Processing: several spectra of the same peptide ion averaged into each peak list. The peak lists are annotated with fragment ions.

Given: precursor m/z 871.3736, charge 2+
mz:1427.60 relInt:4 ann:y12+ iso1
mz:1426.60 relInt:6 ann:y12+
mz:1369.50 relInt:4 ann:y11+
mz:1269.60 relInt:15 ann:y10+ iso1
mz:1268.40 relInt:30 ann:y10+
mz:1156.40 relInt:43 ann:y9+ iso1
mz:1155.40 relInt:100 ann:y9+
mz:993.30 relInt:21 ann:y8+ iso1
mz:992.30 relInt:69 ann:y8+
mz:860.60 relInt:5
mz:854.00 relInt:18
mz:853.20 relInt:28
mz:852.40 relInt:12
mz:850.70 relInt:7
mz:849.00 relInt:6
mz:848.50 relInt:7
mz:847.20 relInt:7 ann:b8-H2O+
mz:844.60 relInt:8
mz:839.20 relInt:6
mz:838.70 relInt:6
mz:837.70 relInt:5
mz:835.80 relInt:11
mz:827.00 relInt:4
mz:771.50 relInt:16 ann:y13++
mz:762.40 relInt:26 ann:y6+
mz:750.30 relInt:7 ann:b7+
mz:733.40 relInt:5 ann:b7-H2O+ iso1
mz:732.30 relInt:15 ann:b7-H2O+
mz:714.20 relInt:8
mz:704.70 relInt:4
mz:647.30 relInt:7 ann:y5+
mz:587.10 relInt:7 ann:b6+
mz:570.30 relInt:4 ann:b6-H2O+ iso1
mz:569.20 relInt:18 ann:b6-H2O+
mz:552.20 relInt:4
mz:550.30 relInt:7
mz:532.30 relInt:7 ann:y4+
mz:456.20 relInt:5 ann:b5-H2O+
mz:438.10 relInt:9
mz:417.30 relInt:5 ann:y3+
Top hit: SLDGTLYDDDDDIER - near certain, 99%
Calculated mass: 1740.7326 Da; Explained intensity: 73%; Backbone bonds with an ion: 10 of 14

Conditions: Sampled organism(s): Rattus norvegicus. The peptide ions were fragmented by CID. MS2 resolution: low (0.5 m/z tolerance).